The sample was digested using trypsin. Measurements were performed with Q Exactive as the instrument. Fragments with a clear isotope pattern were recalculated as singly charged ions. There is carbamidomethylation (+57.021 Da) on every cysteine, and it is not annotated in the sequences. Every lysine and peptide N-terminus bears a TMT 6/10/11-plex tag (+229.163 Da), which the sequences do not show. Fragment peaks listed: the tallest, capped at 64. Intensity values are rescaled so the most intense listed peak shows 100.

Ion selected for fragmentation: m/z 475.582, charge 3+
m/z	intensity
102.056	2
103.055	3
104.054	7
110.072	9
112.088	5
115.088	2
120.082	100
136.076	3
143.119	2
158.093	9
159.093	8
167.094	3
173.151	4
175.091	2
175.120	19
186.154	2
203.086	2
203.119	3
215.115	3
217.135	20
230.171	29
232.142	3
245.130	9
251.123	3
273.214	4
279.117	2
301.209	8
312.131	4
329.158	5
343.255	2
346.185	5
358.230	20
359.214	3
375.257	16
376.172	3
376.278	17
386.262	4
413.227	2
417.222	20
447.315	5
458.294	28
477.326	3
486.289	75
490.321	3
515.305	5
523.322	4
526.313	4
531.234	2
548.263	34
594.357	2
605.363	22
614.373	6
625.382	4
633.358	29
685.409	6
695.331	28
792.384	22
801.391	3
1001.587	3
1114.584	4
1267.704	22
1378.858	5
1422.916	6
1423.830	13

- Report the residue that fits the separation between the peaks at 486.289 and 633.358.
  The gap amounts to 147.069; the matching residue is phenylalanine (F) at residue mass 147.068.

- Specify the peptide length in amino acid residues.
  The peptide is 11 residues long.

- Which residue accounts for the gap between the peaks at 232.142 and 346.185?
  Spacing 114.043 -> asparagine (N), residue mass 114.043.

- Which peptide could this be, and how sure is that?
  {"AGQFPFMANGR": 0.99}

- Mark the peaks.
  y1 (175.120), y2 (232.142), y3 (346.185), y4 (417.222), y5 (548.263), y6 (695.331), y7 (792.384), b1 (301.209), b2 (358.230), b3 (486.289), b4 (633.358), y1-17 (158.093), y2-17 (215.115), y3-17 (329.158), y5-17 (531.234), a1 (273.214), a3 (458.294), a4 (605.363), int MA-28 (175.091), int MA (203.086), int FP-28 (217.135), int FP (245.130), int FM-28 (251.123), int FM (279.117), int PFM (376.172), imm M (104.054), imm R-17 (112.088), imm F (120.082), cleaved tag (230.171)